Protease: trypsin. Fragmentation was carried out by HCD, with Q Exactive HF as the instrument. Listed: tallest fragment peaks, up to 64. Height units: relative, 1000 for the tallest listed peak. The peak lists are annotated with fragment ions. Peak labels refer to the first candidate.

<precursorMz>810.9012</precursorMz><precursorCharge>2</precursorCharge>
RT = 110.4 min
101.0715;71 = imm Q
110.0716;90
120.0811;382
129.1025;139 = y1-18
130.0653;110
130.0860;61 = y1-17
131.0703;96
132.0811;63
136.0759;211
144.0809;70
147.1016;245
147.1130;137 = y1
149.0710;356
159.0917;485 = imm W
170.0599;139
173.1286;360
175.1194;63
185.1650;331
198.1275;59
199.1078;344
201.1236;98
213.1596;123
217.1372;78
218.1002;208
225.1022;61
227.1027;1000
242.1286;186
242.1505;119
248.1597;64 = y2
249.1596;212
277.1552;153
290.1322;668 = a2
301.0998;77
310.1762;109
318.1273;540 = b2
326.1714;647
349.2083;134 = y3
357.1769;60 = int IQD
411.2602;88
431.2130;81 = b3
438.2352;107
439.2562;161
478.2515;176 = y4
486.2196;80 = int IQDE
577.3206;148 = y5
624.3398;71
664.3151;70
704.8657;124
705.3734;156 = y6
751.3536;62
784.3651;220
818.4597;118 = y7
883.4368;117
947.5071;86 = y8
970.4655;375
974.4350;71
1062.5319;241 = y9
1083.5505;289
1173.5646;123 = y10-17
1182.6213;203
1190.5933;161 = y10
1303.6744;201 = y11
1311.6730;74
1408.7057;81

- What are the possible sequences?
  WMIQDELQVETTK
ID confidence: near certain, 99%
Looks chimeric with: LVPEVLSVC[Carbamidomethyl]SVQYK, charge 2, m/z 810.94; its peaks: b2 213.1596, y2 310.1762, y3 438.2352, b4 439.2562, y5 624.3398, y6 784.3651, y7 883.4368, y8 970.4655, y9 1083.5505, y10 1182.6213, y12 1408.7057